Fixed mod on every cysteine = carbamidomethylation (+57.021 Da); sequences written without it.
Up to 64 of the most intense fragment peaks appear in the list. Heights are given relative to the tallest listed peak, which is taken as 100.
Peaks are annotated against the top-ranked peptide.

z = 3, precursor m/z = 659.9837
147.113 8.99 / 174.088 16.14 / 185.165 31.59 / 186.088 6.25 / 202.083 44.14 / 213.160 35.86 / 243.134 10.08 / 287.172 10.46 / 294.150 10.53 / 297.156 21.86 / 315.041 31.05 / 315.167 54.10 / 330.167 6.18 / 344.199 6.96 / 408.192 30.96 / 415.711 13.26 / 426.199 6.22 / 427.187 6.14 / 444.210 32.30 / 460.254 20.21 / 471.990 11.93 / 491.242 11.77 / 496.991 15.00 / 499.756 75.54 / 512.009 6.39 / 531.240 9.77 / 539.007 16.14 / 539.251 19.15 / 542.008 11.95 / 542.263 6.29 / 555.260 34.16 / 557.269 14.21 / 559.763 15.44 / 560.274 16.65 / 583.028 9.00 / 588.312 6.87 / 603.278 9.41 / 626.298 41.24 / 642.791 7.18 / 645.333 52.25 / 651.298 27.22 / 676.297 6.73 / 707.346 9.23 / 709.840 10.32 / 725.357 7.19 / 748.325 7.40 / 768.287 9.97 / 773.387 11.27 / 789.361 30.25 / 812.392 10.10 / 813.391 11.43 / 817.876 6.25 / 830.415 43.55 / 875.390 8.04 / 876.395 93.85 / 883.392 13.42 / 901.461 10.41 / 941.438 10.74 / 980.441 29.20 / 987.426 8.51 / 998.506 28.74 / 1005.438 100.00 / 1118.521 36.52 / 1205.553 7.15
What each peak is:
  499.76 y10 2+
  645.33 y6
  830.42 y8
  213.16 b2
  185.17 a2
  980.44 b9
  998.51 y10
  460.25 y4
  560.27 b5
  557.27 y11 2+
  883.39 y17 2+
  415.71 y8 2+
  491.24 y10-NH3 2+
  813.39 y8-NH3
  773.39 y7
  709.84 y14 2+
  707.35 b6
  147.11 y1
  1205.55 b12
  344.20 b3
  588.31 y5
  542.26 b5-H2O
  817.88 y16 2+
Sequences that fit: {"VIMSEFSADPAGQGQGQQK": 0.99}
Modified residues: none
Chemical formula: C83H132N24O30S
Theoretical neutral mass: 1976.9262 Da
Explained intensity: 35%
Backbone bonds with an ion: 12 of 18
Protein match: Serine/threonine-protein kinase SIK1 (SIK1, P57059)
Residues: 2-20
Species: Homo sapiens
Neutral mass: 1976.929 Da

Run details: Material from Homo sapiens was analysed. The digesting enzyme was trypsin. Fragmentation: HCD.